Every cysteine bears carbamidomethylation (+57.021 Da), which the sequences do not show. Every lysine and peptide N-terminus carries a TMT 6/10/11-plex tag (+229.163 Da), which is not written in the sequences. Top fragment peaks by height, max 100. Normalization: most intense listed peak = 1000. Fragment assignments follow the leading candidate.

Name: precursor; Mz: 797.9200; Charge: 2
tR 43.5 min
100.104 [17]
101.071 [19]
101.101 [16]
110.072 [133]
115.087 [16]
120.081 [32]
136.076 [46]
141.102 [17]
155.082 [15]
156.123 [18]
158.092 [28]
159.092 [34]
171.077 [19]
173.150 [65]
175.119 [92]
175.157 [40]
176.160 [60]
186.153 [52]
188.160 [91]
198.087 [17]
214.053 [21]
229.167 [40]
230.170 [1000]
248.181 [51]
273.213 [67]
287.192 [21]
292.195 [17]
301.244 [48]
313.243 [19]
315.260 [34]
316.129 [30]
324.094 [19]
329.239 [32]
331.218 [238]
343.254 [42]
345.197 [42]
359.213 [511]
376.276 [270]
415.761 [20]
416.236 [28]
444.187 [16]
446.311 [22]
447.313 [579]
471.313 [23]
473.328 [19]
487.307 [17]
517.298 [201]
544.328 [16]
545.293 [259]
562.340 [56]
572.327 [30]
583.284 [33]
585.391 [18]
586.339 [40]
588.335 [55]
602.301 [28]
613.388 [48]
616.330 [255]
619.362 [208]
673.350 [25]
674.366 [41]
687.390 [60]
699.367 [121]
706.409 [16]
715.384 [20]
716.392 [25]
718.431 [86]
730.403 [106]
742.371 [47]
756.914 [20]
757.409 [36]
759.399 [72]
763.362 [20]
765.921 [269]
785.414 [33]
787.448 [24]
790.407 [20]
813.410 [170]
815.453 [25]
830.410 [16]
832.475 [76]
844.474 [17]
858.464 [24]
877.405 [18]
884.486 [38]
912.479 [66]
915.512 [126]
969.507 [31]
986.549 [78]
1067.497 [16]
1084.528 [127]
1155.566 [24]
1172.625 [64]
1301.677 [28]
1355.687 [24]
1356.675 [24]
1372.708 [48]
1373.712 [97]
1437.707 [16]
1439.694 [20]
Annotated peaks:
ion	m/z
intact tag	230.17
y(2)+	447.31
b(1)+	359.21
y(1)+	376.28
p-CH4SO++	765.92
b(2)+	545.29
b(3)+	616.33
a(1)+	331.22
y(4)+	619.36
a(2)+	517.30
b(5)-CH4SO+	813.41
b(8)-CH4SO+	1084.53
y(7)-CH4SO+	915.51
b(4)-CH4SO+	699.37
y(5)+	718.43
y(8)-CH4SO+	986.55
y(6)+	832.48
b(6)-CH4SO+	912.48
y(9)-CH4SO+	1172.63
y(3)+	562.34
a(3)+	588.34
imm. W	159.09
y(6)-NH3+	815.45
b(9)-CH4SO+	1155.57
b(4)+	763.36
b(5)+	877.41
y(3)-H2O+	544.33
Proposed peptide: EWAM[Oxidation]NVGDAK
Match confidence: 0.99
Modified residues: oxidation on M4
Elemental formula: C64[13C]8H113N15[15N]2O21S
Monoisotopic mass: 1593.8227 Da
Mass error: +1.7 ppm
Matched intensity: 66%
Backbone bonds with an ion: 9 of 9
Protein match: Catechol O-methyltransferase (Comt, O88587)
Taxon: Mus musculus
Residues whose order the peaks leave open: none

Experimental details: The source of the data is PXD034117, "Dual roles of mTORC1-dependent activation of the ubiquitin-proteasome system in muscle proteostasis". Material from Mus musculus was analysed. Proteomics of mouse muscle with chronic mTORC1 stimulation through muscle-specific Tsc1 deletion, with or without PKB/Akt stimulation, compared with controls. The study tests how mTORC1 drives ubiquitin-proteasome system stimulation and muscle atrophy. Recorded for this sample: material: skeletal muscle. Cleavage enzyme: trypsin. Mass spectrometer: Q Exactive HF.